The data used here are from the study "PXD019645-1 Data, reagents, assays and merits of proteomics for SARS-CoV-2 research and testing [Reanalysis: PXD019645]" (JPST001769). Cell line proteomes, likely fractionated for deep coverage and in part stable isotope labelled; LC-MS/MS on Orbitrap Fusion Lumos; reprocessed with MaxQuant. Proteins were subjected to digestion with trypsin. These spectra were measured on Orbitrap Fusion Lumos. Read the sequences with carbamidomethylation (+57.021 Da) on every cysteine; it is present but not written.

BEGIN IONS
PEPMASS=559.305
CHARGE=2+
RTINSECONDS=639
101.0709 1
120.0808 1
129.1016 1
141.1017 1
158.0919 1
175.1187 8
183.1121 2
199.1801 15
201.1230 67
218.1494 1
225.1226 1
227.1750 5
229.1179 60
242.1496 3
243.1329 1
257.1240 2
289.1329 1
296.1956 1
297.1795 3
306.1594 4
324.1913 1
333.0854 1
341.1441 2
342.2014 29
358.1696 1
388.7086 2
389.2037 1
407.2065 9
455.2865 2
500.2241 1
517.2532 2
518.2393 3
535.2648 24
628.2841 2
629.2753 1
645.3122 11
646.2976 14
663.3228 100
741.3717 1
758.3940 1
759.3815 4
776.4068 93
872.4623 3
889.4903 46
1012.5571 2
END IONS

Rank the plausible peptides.
DLLIQQTMR (99%)

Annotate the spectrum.
m/z 101.0709: imm Q
m/z 158.0919: y1-NH3
m/z 175.1187: y1
m/z 199.1801: internal LL-CO
m/z 201.1230: a2
m/z 227.1750: internal LL
m/z 229.1179: b2
m/z 242.1496: internal IQ
m/z 257.1240: internal QQ
m/z 289.1329: y2-NH3
m/z 306.1594: y2
m/z 324.1913: b3-H2O
m/z 342.2014: b3
m/z 358.1696: internal QQT
m/z 388.7086: y6++
m/z 407.2065: y3
m/z 455.2865: b4
m/z 517.2532: y4-H2O
m/z 518.2393: y4-NH3
m/z 535.2648: y4
m/z 645.3122: y5-H2O
m/z 646.2976: y5-NH3
m/z 663.3228: y5
m/z 758.3940: y6-H2O
m/z 759.3815: y6-NH3
m/z 776.4068: y6
m/z 872.4623: y7-NH3
m/z 889.4903: y7

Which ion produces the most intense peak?
The peak at m/z 663.3228 is y5: the last 5 residues (QQTMR), charge 1+.

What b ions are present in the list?
b2, b3 and b4.

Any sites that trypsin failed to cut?
No.